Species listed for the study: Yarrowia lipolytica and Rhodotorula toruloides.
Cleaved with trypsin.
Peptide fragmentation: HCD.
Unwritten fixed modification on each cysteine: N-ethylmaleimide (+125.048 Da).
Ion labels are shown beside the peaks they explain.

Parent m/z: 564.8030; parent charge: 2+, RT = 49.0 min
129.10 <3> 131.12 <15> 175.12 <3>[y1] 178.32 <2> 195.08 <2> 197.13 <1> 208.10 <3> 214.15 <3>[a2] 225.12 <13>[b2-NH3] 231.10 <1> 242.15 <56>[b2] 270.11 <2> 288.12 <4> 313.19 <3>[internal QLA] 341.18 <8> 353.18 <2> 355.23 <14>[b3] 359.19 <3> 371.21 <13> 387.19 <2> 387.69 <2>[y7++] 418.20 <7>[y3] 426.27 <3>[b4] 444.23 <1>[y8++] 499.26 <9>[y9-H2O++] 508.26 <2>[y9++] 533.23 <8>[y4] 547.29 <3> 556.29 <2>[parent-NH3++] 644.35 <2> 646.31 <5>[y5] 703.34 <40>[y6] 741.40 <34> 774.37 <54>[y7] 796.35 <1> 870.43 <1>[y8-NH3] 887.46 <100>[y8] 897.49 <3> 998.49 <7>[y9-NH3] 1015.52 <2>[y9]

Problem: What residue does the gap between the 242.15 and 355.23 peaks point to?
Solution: The match is leucine or isoleucine (L/I): gap 113.08, residue mass 113.08.

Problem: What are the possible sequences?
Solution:
  LQLAGLDNER (high)